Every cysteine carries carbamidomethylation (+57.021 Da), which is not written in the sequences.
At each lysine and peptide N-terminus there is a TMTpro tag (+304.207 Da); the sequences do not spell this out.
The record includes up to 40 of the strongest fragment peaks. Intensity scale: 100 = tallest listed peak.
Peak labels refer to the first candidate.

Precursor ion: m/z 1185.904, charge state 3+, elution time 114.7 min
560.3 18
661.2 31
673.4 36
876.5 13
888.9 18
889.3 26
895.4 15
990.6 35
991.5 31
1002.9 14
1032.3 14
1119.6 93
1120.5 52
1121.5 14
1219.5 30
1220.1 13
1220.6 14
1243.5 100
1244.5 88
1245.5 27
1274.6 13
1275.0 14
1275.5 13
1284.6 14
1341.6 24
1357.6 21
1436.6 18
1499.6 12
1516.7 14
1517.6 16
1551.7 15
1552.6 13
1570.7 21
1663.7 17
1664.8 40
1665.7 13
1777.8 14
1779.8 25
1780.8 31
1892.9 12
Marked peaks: 560.3 (b3), 661.2 (y5), 673.4 (b4), 889.3 (y14^2+), 895.4 (y7), 990.6 (b7), 1002.9 (y16^2+), 1032.3 (y8), 1119.6 (b8), 1120.5 (b8 isotope), 1219.5 (y20^2+), 1243.5 (y10), 1244.5 (y10 isotope), 1274.6 (y21-H2O^2+), 1341.6 (y22^2+), 1436.6 (b11), 1499.6 (y12-NH3), 1516.7 (y12), 1517.6 (y12 isotope), 1551.7 (b12), 1552.6 (b12 isotope), 1570.7 (b25^2+), 1663.7 (y13), 1664.8 (b13), 1665.7 (b13 isotope), 1779.8 (b14), 1780.8 (b14 isotope), 1892.9 (b15)
Putative IDs:
* GVVISDDEPGYDLDLFCIPNHYAEDLER [high]
Mods: only the fixed ones | Elemental formula: C151[13C]7H236N36[15N]2O53S | Calculated monoisotopic mass: 3554.6836 Da | Matched intensity: 80% | Cleavages seen: 16 of 27 | Protein: Hypoxanthine phosphoribosyltransferase (HPRT1, H9EQK3) | Protein positions: 7-34 | Observed mass: 3554.690 Da

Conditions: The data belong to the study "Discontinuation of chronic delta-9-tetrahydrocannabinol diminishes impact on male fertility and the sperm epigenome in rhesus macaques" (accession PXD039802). The biological source of the sample is Macaca mulatta. Seminal fluid proteins digested on S-Trap micro with trypsin, labelled with TMTpro 18-plex in two plexes with pooled references; 2D reversed-phase fractionation (20 fractions), 140-min LC, Orbitrap Fusion SPS-MS3. enzyme=trypsin. Tandem mass spectra were obtained on Orbitrap Fusion. Expect fragment mass errors of up to 0.5 m/z.